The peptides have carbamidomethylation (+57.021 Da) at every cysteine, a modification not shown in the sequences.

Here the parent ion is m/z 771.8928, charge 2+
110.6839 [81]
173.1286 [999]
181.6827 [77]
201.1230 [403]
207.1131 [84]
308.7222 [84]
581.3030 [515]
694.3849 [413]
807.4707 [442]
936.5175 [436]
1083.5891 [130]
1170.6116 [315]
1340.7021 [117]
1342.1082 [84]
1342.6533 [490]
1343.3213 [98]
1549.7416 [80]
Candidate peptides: {"SLGDSFELITAFSR": "99%"}
PTMs: none; Molecular formula: C69H107N17O23; From protein: NADPH--cytochrome P450 reductase (cprA, A0A2J8E589); Protein positions: 600-613; Taxon: Verticillium dahliae; Order not fixed by the main ion series: S1-L2, G3-D4, T10-R14
Peak identities:
a2: 173.1286
y5: 581.3030
y12: 1342.6533
y7: 807.4707
y8: 936.5175
y6: 694.3849
b2: 201.1230
y10: 1170.6116
y9: 1083.5891

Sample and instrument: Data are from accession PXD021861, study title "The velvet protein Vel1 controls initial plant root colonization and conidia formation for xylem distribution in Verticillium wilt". The analysed material came from Verticillium dahliae JR2. Proteins were subjected to digestion with trypsin. Tandem mass spectra were obtained on Q Exactive HF. Processing: isotope clusters collapsed and converted to charge 1; other peaks left as measured.